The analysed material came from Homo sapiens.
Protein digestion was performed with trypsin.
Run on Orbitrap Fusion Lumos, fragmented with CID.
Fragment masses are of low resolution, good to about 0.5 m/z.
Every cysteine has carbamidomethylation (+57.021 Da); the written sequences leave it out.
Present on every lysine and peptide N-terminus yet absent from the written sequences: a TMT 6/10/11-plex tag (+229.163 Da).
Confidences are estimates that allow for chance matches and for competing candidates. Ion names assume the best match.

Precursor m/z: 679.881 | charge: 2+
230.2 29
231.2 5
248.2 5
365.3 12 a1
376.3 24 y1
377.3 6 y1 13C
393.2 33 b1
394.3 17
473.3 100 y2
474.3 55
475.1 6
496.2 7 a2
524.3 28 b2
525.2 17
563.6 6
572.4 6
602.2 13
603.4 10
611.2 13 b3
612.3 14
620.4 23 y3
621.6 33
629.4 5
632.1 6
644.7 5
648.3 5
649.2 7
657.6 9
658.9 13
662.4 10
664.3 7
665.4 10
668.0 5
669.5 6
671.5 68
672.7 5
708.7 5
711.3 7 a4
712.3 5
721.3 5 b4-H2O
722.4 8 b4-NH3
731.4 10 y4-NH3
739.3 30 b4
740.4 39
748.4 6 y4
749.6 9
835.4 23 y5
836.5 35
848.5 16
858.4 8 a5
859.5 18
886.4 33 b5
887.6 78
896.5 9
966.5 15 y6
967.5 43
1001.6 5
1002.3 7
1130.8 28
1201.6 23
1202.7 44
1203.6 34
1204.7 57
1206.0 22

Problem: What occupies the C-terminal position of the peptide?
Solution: It is lysine (K).

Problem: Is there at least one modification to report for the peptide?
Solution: No, there is none to report.

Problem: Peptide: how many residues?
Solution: The peptide is 7 residues long.

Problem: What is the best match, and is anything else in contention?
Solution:
1. YMSQFPK | 0.99

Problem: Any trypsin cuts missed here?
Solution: No, none.

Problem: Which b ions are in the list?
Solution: b1, b2, b3, b4 and b5.

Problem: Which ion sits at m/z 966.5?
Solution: The signal at m/z 966.5 is annotated y6: the last 6 residues (MSQFPK), charge 1+.

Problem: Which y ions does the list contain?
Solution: y1, y2, y3, y4, y5 and y6.